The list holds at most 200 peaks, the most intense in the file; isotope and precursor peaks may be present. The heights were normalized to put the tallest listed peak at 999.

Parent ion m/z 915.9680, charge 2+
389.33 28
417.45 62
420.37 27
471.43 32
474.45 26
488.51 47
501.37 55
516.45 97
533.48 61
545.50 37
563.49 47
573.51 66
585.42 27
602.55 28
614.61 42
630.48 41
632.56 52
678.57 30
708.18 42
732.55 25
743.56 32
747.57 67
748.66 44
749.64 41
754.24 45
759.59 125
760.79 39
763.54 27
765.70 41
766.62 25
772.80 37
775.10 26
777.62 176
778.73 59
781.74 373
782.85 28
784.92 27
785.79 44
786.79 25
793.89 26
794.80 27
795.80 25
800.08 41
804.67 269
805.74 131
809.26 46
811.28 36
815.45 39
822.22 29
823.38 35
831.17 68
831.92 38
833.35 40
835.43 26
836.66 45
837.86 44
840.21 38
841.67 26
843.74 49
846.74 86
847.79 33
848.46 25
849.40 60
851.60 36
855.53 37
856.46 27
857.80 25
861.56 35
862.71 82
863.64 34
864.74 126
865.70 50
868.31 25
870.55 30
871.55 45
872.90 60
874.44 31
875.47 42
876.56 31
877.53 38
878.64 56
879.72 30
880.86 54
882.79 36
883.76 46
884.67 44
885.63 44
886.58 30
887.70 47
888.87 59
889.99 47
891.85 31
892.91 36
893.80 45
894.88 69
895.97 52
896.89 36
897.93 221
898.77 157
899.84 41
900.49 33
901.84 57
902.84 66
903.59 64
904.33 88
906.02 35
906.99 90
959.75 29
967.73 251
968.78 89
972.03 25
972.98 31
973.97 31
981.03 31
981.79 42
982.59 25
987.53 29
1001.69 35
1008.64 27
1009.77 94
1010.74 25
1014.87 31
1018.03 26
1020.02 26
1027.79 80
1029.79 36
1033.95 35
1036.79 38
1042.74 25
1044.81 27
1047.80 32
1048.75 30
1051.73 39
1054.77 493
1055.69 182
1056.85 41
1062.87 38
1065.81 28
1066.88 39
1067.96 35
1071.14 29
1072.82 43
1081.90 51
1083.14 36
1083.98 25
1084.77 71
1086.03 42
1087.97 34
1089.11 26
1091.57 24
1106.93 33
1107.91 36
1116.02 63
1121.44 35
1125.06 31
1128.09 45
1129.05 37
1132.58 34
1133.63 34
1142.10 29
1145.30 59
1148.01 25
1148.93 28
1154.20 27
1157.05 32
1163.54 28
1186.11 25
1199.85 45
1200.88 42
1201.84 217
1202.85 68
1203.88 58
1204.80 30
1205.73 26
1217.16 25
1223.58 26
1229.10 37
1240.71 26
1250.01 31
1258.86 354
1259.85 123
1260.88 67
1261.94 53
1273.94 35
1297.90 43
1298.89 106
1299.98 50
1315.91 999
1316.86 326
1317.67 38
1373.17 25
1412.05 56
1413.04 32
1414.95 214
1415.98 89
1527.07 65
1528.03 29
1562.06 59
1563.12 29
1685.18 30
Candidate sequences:
1. GLVFVGGFSYGDVLDSAK (confidence 0.99)
Elemental formula: C85H127N19O26
Mass error: +0.8 ppm
Share of listed intensity explained: 51%
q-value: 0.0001
Order taken from the database: G1-V3, S16-K18
Fragment ions: y(4) (420.37) | y(5) +L (533.48) | y(6) +V (632.56) | y(7) +D (747.57) | y(8) +G (804.67) | y(9) +Y (967.73) | y(10) +S (1054.77) | y(11) +F (1201.84) | y(12) +G (1258.86) | y(13) +G (1315.91) | y(14) +V (1414.95) | y(15) +F (1562.06) | y(15)^2 (781.74) | b(4) (417.45) | b(6) +VG (573.51) | b(8) +GF (777.62) | b(9) +S (864.74) | b(10) +Y (1027.79) | b(11) +G (1084.77) | b(12) +D (1199.85) | b(13) +V (1298.89) | b(14) +L (1412.05) | b(15) +D (1527.07) | y(6)-18 (614.61) | y(10)-18 (1036.79) | y(13)-18 (1297.90) | b(8)-18 (759.59) | b(9)-18 (846.74) | b(10)-18 (1009.77) | b(5) or y(5)-17 (516.45) | precursor-18^2 (906.99) | b(8) 13C (778.73) | y(8) 13C (805.74) | b(9)-18 13C (847.79) | b(9) 13C (865.70) | y(9) 13C (968.78) | b(10)-18 13C (1010.74) | y(10) 13C (1055.69) | b(12) 13C (1200.88) | y(11) 13C (1202.85) | y(12) 13C (1259.85) | b(13) 13C (1299.98) | y(13) 13C (1316.86) | b(14) 13C (1413.04) | y(14) 13C (1415.98) | b(15) 13C (1528.03) | y(15) 13C (1563.12)

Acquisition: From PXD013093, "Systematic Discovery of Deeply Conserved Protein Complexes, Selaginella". Organism: Selaginella moellendorffii. Experimental condition: run type: fraction series; material: green tissue; extract: native protein extract, size exclusion chromatography; fraction: SEC fraction 20. The protein sample was treated with trypsin for digestion. Source instrument: Orbitrap Fusion Lumos. Fragments were measured at unit resolution, so match them within 0.5 m/z.